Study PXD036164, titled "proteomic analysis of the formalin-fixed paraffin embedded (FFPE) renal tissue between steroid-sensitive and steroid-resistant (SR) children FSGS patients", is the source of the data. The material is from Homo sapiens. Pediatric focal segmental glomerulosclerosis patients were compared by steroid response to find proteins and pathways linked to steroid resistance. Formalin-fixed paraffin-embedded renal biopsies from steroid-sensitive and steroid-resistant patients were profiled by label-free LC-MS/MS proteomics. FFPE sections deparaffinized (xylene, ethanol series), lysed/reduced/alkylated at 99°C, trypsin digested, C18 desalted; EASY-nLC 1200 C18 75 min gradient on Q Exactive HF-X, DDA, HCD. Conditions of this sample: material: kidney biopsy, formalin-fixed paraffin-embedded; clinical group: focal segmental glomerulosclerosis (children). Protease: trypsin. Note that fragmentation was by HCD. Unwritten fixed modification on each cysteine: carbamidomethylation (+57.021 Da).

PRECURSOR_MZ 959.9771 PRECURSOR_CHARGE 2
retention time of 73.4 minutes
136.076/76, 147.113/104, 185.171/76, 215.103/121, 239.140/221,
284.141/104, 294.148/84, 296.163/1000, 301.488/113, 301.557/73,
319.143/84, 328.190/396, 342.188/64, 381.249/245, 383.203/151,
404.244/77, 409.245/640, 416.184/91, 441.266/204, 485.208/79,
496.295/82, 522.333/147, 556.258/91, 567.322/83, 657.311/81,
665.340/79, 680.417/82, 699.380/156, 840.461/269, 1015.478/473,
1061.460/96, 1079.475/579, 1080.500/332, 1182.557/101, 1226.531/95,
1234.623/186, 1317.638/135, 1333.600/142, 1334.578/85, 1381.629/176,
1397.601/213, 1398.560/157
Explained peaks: y1 at 147.11, y2 at 294.15, y9 at 1079.48, y10 at 1226.53, y12 at 1397.60, b2 at 239.14, b3 at 296.16, b4 at 409.25, b5 at 522.33, b8 at 840.46, y9-CH4SO at 1015.48, y9-H2O at 1061.46, y12-CH4SO at 1333.60, a4 at 381.25, internal GNF at 319.14
First choice: [Formyl]-LPGLLGNFPGPFEEEM[Oxidation]K
Est. probability: 75%
Close rivals: [Formyl]-LPGLLGNFP[Oxidation]GPFEEEMK (prob. 15%)
Too few site-determining ions to place the modification firmly.
Protein match: Acid ceramidase (ASAH1, Q13510)
Taxon: Homo sapiens
Neutral mass: 1917.940 Da